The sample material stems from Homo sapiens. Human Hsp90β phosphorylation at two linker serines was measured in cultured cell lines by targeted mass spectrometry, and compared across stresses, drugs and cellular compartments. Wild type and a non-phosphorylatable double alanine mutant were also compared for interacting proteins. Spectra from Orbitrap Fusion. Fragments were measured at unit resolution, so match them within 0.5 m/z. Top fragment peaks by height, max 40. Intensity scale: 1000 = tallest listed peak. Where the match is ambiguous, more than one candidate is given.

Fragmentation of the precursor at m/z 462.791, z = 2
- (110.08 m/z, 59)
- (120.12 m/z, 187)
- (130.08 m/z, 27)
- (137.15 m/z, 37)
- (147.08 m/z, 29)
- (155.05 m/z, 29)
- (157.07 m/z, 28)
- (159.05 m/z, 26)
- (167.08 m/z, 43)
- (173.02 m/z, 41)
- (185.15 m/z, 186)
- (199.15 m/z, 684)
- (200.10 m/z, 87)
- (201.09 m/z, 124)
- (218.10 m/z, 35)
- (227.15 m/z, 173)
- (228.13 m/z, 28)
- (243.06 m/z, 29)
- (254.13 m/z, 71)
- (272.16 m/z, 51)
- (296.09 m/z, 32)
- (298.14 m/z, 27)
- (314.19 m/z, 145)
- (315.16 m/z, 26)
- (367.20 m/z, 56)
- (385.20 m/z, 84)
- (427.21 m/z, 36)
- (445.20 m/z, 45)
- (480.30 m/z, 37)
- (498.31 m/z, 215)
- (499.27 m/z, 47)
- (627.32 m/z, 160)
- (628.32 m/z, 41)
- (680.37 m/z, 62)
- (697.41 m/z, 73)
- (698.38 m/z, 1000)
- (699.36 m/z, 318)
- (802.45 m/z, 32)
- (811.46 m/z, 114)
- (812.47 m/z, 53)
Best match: LIAELLSR[Label:13C(6)15N(4)], 0.98
Molecular formula: C35[13C]6H75N7[15N]4O12
Bonds covered: 7 of 7
Residues the ladder does not order: none
Matched peaks:
m/z 185.15: y1
m/z 272.16: y2
m/z 385.20: y3
m/z 498.31: y4
m/z 627.32: y5
m/z 314.19: y5++
m/z 698.38: y6
m/z 811.46: y7
m/z 227.15: b2
m/z 298.14: b3
m/z 427.21: b4
m/z 167.08: y1-H2O
m/z 254.13: y2-H2O
m/z 367.20: y3-H2O
m/z 480.30: y4-H2O
m/z 680.37: y6-H2O
m/z 199.15: a2
m/z 499.27: y4 M+1
m/z 628.32: y5 M+1
m/z 699.36: y6 M+1
m/z 812.47: y7 M+1